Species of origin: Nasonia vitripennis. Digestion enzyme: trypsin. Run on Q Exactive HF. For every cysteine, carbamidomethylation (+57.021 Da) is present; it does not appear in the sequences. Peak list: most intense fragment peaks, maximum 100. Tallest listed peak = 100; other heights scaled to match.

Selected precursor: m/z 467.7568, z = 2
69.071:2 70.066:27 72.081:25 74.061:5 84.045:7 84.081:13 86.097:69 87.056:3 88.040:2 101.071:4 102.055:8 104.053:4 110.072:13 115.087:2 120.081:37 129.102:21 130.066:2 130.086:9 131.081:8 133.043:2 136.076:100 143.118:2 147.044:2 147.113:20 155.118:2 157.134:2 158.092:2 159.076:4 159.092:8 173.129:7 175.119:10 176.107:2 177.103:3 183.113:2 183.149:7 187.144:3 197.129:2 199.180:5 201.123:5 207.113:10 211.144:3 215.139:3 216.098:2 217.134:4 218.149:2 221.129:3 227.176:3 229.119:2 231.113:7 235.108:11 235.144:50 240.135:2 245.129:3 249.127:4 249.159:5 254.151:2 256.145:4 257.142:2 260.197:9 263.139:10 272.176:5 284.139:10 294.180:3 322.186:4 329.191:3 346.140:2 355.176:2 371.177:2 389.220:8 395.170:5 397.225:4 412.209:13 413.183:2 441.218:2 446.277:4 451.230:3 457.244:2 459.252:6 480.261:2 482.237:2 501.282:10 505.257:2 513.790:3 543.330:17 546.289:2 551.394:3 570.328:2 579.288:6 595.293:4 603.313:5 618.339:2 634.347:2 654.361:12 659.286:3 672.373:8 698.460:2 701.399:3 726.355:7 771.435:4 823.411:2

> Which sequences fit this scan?
YVEPWIK
Confidence: confident

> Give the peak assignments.
- 147.113: y_1
- 260.197: y_2
- 446.277: y_3
- 543.330: y_4
- 672.373: y_5
- 771.435: y_6
- 263.139: b_2
- 129.102: y_1-H2O
- 130.086: y_1-NH3
- 654.361: y_5-H2O
- 245.129: b_2-H2O
- 235.144: a_2
- 201.123: int. VE-CO
- 229.119: int. VE
- 256.145: int. PW-CO
- 284.139: int. PW
- 395.170: int. EPW-H2O
- 397.225: int. PWI
- 413.183: int. EPW
- 70.066: imm(P)
- 72.081: imm(V)
- 84.045: imm(E-H2O)
- 84.081: imm(K-NH3)
- 86.097: imm(L/I)
- 102.055: imm(E)
- 136.076: imm(Y)
- 159.092: imm(W)

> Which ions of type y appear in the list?
y1, y2, y3, y4, y5 and y6.